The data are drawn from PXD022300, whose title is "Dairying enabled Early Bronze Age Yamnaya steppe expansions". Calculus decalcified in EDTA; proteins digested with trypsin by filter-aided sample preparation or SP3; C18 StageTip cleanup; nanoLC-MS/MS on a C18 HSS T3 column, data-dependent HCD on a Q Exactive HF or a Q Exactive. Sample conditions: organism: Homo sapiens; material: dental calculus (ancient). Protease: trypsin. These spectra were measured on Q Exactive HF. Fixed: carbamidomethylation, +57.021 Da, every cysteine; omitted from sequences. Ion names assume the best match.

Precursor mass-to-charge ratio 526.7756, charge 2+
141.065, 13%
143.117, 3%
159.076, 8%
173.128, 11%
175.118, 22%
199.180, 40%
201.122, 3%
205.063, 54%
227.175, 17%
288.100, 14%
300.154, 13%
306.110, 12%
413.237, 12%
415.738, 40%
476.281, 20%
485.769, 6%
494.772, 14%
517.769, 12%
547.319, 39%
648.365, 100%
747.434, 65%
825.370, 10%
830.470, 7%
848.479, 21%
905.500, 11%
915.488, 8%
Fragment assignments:
175.12 y1 +R
476.28 y4 +TSL
547.32 y5 +A
648.37 y6 +T
747.43 y7 +V
848.48 y8 +T
905.50 y9 +G
205.06 b2 +M(ox)G
306.11 b3 +T
830.47 y8-H2O
415.74 y8-H2O++
141.07 b2-CH4SO
288.10 b3-H2O
494.77 prec-CH4SO++
517.77 prec-H2O++
159.08 int GT
173.13 int TV-CO
201.12 int TV
Candidates, best first:
1. M(ox)GTVTATSLR (prob. 0.99)
Formula: C42H77N13O16S; Theoretical neutral mass: 1051.5332 Da; Precursor error: +3.3 ppm; Bonds covered: 7 of 9; Observed mass: 1051.537 Da